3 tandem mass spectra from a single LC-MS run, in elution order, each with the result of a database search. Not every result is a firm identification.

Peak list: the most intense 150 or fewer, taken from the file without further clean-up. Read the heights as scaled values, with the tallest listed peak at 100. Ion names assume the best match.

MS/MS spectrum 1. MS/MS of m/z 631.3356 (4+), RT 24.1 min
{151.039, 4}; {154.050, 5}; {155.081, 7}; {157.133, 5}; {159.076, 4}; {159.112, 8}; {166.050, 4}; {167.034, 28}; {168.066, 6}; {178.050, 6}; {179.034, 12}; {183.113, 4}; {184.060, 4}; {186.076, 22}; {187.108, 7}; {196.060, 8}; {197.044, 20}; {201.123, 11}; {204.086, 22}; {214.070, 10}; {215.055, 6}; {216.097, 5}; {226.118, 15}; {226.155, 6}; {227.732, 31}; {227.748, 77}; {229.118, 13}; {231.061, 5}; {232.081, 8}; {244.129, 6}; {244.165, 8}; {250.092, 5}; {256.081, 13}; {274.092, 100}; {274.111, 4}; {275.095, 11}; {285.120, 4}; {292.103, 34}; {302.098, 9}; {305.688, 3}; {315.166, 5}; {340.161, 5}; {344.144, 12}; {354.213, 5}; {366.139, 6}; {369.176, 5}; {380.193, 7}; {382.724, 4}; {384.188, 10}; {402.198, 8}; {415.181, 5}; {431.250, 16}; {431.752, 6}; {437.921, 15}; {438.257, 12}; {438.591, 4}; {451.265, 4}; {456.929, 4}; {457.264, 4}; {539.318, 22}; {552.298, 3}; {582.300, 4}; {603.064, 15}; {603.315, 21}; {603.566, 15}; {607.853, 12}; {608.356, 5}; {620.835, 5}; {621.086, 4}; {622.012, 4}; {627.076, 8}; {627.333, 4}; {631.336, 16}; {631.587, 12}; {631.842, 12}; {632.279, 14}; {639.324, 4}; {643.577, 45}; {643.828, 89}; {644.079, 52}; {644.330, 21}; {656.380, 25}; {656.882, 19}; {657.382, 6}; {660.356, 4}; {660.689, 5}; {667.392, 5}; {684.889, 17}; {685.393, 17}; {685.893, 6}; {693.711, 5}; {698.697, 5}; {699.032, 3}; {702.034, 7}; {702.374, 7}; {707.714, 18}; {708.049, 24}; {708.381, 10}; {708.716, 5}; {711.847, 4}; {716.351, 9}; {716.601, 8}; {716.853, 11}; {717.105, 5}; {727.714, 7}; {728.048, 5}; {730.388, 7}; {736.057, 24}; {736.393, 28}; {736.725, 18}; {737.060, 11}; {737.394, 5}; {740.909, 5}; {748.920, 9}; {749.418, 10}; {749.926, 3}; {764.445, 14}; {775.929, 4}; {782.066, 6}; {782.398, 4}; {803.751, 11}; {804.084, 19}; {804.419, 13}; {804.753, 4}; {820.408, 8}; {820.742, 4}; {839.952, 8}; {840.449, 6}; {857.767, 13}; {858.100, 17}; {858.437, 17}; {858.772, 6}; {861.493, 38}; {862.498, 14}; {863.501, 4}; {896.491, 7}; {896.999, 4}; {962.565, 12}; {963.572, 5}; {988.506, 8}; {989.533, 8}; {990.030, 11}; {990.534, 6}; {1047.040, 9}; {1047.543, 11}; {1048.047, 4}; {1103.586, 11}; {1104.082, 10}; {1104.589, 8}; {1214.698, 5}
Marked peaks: 305.688: y6++, 667.392: y7 +G, 764.445: y8 +P, 382.724: y8++, 861.493: y9 +P, 431.250: y9++, 1214.698: y12 +PQK, 607.853: y12++, 656.380: y13++ +P, 437.921: y13+++, 684.889: y14++ +G, 456.929: y14+++, 748.920: y15++ +Q, 707.714: y21+++, 187.108: b2 +VS, 244.129: b3 +G, 315.166: b4 +A, 402.198: b5 +S, 226.118: b3-H2O, 384.188: b5-H2O, 159.112: a2, 627.076: p-NH3++++, 631.336: p++++, 431.752: y9++ isotope, 438.257: y13+++ isotope, 438.591: y13+++ 2nd isotope, 457.264: y14+++ isotope, 608.356: y12++ isotope, 627.333: p-NH3++++ isotope, 631.587: p++++ isotope, 631.842: p++++ 2nd isotope, 656.882: y13++ isotope, 657.382: y13++ 2nd isotope, 685.393: y14++ isotope, 685.893: y14++ 2nd isotope, 708.049: y21+++ isotope, 708.381: y21+++ 2nd isotope, 708.716: y21+++ 3rd isotope, 749.418: y15++ isotope, 749.926: y15++ 2nd isotope, 862.498: y9 isotope, 863.501: y9 2nd isotope
ID: VSGASPGGQQR(cit)QGPPQKPPGPAGPIR, long shot, 35% or VSGASPGGQ(deam)QRQGPPQKPPGPAGPIR, long shot, 20% or VSGASPGGQQ(deam)RQGPPQKPPGPAGPIR, long shot, 20% or VSGASPGGQQRQ(deam)GPPQKPPGPAGPIR, long shot, 10%
The fragments leave the site open.

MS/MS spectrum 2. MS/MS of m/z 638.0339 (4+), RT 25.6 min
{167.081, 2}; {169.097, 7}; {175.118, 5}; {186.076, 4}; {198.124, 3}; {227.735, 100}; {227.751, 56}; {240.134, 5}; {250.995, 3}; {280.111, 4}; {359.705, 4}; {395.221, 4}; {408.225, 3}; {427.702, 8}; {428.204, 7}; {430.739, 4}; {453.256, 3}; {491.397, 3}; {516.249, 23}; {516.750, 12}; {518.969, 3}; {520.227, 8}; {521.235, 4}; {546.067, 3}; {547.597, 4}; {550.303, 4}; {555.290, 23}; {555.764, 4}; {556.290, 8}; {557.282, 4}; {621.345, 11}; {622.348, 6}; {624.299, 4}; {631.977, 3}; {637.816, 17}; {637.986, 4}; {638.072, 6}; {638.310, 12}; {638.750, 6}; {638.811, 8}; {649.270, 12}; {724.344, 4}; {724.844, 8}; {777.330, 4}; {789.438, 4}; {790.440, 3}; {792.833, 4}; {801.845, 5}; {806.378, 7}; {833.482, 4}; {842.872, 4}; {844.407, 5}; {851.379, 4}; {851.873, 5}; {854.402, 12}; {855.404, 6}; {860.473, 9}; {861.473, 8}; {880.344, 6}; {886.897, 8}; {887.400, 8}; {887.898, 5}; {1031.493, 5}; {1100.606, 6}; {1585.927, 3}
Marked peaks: 175.118: y1 +R, 520.227: y4 +GQC(cam), 649.270: y5 +E, 777.330: y6 +Q, 880.344: b7, 801.845: b14++, 851.379: b15++ +V, 886.897: b16++ +A, 792.833: b14-H2O++, 842.872: b15-NH3++, 280.111: a2, 521.235: y4 isotope, 887.400: b16++ isotope, 887.898: b16++ 2nd isotope
ID: C(cam)FEKN(deam)EAIQAAHDSVAQEGQC(cam)R, likely, 80%

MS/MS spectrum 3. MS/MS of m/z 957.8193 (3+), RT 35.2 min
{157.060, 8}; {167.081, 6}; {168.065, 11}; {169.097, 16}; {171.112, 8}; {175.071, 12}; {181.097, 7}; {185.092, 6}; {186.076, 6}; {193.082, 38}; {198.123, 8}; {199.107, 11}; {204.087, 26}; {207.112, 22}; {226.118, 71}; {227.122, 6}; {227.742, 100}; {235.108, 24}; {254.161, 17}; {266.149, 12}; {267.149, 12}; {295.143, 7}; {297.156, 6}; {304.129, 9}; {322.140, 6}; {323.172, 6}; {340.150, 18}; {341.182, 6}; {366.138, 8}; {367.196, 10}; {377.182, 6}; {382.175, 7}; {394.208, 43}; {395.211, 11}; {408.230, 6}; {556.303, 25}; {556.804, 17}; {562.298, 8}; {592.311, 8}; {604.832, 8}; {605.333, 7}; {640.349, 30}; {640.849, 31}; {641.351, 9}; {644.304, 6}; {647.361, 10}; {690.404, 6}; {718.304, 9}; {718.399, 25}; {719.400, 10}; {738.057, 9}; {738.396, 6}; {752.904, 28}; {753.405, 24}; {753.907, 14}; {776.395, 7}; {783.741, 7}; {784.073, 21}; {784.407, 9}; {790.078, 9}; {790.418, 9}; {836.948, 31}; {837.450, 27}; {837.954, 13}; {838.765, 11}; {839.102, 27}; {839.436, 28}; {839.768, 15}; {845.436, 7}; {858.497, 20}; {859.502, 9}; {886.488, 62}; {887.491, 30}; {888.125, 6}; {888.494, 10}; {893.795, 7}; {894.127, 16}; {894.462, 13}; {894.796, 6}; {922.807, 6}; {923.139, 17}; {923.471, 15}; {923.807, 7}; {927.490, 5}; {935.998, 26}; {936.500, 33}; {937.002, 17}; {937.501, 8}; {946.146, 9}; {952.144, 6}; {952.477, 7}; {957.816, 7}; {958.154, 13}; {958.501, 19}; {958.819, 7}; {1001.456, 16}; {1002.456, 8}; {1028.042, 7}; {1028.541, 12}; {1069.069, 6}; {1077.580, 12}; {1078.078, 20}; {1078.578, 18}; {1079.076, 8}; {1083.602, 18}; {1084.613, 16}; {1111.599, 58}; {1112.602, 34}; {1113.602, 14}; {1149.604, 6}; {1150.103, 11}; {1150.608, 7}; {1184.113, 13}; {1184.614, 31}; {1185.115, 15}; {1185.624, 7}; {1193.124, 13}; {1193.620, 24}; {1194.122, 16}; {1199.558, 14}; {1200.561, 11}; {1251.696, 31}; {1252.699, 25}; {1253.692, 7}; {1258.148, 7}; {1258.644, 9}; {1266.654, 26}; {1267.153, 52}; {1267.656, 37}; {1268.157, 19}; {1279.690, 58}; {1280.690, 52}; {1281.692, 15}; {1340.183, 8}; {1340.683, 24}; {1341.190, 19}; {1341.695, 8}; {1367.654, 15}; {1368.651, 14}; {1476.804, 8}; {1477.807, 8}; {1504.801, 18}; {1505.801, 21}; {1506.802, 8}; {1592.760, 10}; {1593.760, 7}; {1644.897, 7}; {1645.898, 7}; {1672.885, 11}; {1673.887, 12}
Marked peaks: 193.082: y2 +SS, 340.150: y3 +F, 718.304: y7, 1001.456: y10 +PSV, 1199.558: y12 +PT, 1367.654: y14 +PA, 1592.760: y16 +PQ, 254.161: b2 +RP, 647.361: b6, 718.399: b7 +A, 408.230: b8++ +P, 886.488: b9 +A, 1111.599: b11 +PQ, 556.303: b11++, 604.832: b12++ +P, 1279.690: b13 +A, 640.349: b13++, 1504.801: b15 +PQ, 752.904: b15++, 1672.885: b17 +PA, 836.948: b17++, 935.998: b19++ +PT, 1028.042: b21++ +PS, 1077.580: b22++ +V, 1149.604: b24++ +GS, 1193.124: b25++ +S, 1266.654: b26++ +F, 1340.183: b27++ +F, 175.071: y2-H2O, 322.140: y3-H2O, 927.490: b19-NH3++, 1069.069: b22-NH3++, 1184.113: b25-H2O++, 1184.614: b25-NH3++, 690.404: a7, 858.497: a9, 1083.602: a11, 1251.696: a13, 1476.804: a15, 1644.897: a17, 952.144: p-NH3+++, 957.816: p+++, 167.081: int. PS-H2O, 169.097: int. PA, 171.112: int. PT-CO, 181.097: int. PT-H2O, 185.092: int. PS, 198.123: int. PQ-CO, 199.107: int. PT, 207.112: int. SF-CO, 226.118: int. PQ, 235.108: int. SF, 266.149: int. PPA, 267.149: int. FF-CO, 295.143: int. FF, 297.156: int. PAQ, 323.172: int. PQP, 341.182: int. PSVG, 367.196: int. PAPT, 382.175: int. SFF, 394.208: int. PPAQ, 562.298: int. PPPAQA, 592.311: int. PQPAPT, 227.122: int. PQ isotope, 395.211: int. PPAQ isotope, 556.804: b11++ isotope, 605.333: b12++ isotope, 640.849: b13++ isotope, 641.351: b13++ 2nd isotope, 719.400: b7 isotope, 753.405: b15++ isotope, 753.907: b15++ 2nd isotope, 837.450: b17++ isotope, 837.954: b17++ 2nd isotope, 859.502: a9 isotope, 887.491: b9 isotope, 888.494: b9 2nd isotope, 936.500: b19++ isotope, 937.002: b19++ 2nd isotope, 937.501: b19++ 3rd isotope, 952.477: p-NH3+++ isotope, 958.154: p+++ isotope, 1002.456: y10 isotope, 1028.541: b21++ isotope, 1078.078: b22++ isotope, 1078.578: b22++ 2nd isotope, 1079.076: b22++ 3rd isotope, 1084.613: a11 isotope, 1112.602: b11 isotope, 1113.602: b11 2nd isotope, 1150.103: b24++ isotope, 1150.608: b24++ 2nd isotope, 1185.115: b25-NH3++ isotope, 1185.624: b25-NH3++ 2nd isotope, 1193.620: b25++ isotope, 1194.122: b25++ 2nd isotope, 1200.561: y12 isotope, 1252.699: a13 isotope, 1253.692: a13 2nd isotope, 1267.153: b26++ isotope, 1267.656: b26++ 2nd isotope, 1268.157: b26++ 3rd isotope, 1280.690: b13 isotope, 1281.692: b13 2nd isotope, 1368.651: y14 isotope, 1477.807: a15 isotope, 1505.801: b15 isotope, 1506.802: b15 2nd isotope, 1593.760: y16 isotope, 1645.898: a17 isotope, 1673.887: b17 isotope
ID: RPPPAQAPAPQPAPQPAPTPSVGSSFFSS, near certain, 99%

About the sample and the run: enzyme=trypsin. The fragmentation method was HCD.